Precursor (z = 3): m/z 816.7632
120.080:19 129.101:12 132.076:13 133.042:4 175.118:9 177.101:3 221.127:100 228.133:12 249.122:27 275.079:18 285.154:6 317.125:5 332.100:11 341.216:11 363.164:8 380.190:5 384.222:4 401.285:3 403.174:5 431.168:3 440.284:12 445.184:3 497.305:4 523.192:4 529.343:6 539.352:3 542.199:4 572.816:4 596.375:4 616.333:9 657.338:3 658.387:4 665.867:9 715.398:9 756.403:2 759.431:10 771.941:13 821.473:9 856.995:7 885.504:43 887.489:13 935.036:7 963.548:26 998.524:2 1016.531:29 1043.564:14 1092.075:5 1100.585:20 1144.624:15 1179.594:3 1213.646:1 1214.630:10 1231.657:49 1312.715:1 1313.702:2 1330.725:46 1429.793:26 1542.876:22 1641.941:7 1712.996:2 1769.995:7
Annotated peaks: 175.12 -> y1+ | 401.29 -> y3+ | 529.34 -> y4+ | 658.39 -> y5+ | 759.43 -> y6+ | 887.49 -> y7+ | 1016.53 -> y8+ | 1144.62 -> y9+ | 572.82 -> y9++ | 1231.66 -> y10+ | 616.33 -> y10++ | 1330.73 -> y11+ | 665.87 -> y11++ | 1429.79 -> y12+ | 715.40 -> y12++ | 1542.88 -> y13+ | 771.94 -> y13++ | 1641.94 -> y14+ | 821.47 -> y14++ | 857.00 -> y15++ | 1770.00 -> y16+ | 885.50 -> y16++ | 935.04 -> y17++ | 963.55 -> y18++ | 1043.56 -> y19++ | 1100.59 -> y20++ | 249.12 -> b2+ | 363.16 -> b3+ | 523.19 -> b4+ | 998.52 -> y8-H2O+ | 1213.65 -> y10-H2O+ | 1214.63 -> y10-NH3+ | 1312.72 -> y11-H2O+ | 1313.70 -> y11-NH3+ | 1092.08 -> y20-NH3++ | 221.13 -> a2+ | 228.13 -> int VGA | 275.08 -> int NC[+57.0215] | 285.15 -> int GVGA | 317.13 -> int C[+57.0215]GV | 332.10 -> int NC[+57.0215]G | 341.22 -> int GAVL | 431.17 -> int NC[+57.0215]GV | 120.08 -> Imm-F | 133.04 -> Imm-C(cam)
Rank 1: TFNC[+57.0215]GVGAVLVVSKEQTEQILR (firm)
PTMs: carbamidomethylation on C4; Formula: C106H178N30O34S; Precursor mass error: -6.7 ppm; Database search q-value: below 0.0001; Measured neutral mass: 2447.268 Da

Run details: This sample is of Homo sapiens origin. The peptides result from digestion with trypsin. The data were collected using HCD fragmentation.